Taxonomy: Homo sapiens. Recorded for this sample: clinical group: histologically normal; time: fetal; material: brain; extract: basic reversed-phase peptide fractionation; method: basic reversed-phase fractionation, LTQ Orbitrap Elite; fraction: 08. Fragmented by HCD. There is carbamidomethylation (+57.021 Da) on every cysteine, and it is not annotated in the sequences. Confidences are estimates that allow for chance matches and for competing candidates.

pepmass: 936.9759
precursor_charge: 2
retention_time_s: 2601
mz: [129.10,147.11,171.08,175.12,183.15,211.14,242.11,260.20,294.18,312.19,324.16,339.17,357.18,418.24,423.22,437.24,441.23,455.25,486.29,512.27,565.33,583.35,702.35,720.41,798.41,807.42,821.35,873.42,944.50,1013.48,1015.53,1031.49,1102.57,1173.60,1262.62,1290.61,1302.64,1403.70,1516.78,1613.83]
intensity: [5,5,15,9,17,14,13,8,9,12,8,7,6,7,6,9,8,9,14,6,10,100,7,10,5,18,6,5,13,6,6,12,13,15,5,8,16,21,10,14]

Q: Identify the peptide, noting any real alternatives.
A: TSAPLTEASAHSHPPEIK (confidence 99%)

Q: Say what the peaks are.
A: 583.35 (y5) | 1403.70 (y13) | 183.15 (int(PL-CO)) | 1302.64 (y12) | 171.08 (b2-H2O) | 1173.60 (y11) | 486.29 (y4) | 211.14 (int(PL)) | 1613.83 (y15) | 1102.57 (y10) | 944.50 (y8) | 242.11 (b3-H2O) | 312.19 (int(PLT)) | 1516.78 (y14) | 565.33 (y5-H2O) | 720.41 (y6) | 437.24 (int(PPEI)) | 294.18 (int(PLT-H2O)) | 324.16 (int(PPE)) | 441.23 (int(PLTE)) | 1290.61 (b13) | 260.20 (y2) | 702.35 (y13++) | 339.17 (b4-H2O) | 1015.53 (y9) | 512.27 (int(PLTEA)) | 357.18 (b4) | 1262.62 (a13) | 147.11 (y1) | 129.10 (y1-H2O) | 798.41 (y15-H2O++)

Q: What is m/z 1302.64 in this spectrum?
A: What appears at m/z 1302.64 is y12, namely the last 12 residues (EASAHSHPPEIK), charge 1+.

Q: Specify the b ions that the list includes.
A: b4 and b13.

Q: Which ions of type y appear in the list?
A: y1, y2, y4, y5, y6, y8, y9, y10, y11, y12, y13, y14 and y15.

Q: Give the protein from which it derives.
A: Microtubule-associated protein 2 (MAP2, P11137), residues 15 to 32.